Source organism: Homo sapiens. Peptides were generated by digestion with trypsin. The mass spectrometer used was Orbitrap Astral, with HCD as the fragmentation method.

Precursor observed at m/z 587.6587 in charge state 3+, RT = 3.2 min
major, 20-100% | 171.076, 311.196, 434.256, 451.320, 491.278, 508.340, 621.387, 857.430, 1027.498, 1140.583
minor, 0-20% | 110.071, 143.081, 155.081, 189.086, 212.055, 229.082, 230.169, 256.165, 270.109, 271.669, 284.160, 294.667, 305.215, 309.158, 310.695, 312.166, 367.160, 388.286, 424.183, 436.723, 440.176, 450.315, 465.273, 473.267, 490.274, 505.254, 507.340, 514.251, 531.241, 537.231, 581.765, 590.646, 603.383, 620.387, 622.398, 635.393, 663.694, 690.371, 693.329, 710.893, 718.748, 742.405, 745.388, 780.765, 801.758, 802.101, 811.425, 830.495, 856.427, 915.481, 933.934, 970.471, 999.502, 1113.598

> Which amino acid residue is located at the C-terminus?
Lysine (K)

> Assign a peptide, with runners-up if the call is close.
(tmtpro)-EGPPGDP(ox)GLP(ox)GK(tmtpro) (0.90)

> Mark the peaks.
- y1, 451.320
- y2, 508.340
- y3, 621.387
- y3^2, 311.196
- b1, 434.256
- b2, 491.278
- b5, 742.405
- b6, 857.430
- b7, 970.471
- b8, 1027.498
- b9, 1140.583
- b2-18, 473.267
- a8, 999.502
- internal-P(ox)G-28, 143.081
- internal-GP, 155.081
- internal-P(ox)G, 171.076
- internal-DP(ox), 229.082
- internal-PGD, 270.109
- internal-P(ox)GL, 284.160
- internal-PPGD, 367.160
- internal-PGDP(ox)G, 440.176
- internal-PPGDP(ox)G, 537.231
- tag ion, 305.215

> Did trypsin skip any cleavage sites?
Missed sites: 0.